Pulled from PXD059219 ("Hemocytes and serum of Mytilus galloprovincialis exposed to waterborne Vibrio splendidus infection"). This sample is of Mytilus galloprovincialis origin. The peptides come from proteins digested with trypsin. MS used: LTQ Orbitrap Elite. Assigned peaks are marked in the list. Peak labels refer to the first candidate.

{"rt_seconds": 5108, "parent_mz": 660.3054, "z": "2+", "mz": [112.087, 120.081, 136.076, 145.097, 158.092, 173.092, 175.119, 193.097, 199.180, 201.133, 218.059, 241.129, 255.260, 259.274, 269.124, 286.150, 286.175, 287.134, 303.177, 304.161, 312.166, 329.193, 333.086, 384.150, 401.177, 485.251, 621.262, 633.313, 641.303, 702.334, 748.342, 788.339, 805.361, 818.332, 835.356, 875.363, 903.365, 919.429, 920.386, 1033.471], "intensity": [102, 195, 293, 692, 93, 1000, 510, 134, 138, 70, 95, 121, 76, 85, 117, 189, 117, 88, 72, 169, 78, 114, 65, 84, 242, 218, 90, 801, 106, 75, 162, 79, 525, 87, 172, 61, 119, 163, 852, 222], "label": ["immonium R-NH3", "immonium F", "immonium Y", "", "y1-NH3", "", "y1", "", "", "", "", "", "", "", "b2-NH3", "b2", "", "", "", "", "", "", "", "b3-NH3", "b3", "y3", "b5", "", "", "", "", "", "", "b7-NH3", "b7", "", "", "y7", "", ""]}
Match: REDGYVDFYR, very high, 99%
Elemental formula: C59H82N16O19
Precursor error: +1.5 ppm
Matched intensity: 29%
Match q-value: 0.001
Source protein: Fibrinogen-related protein (FREP_G1.8, E5KXF1)
Protein positions: 98-107
Organism: Mytilus galloprovincialis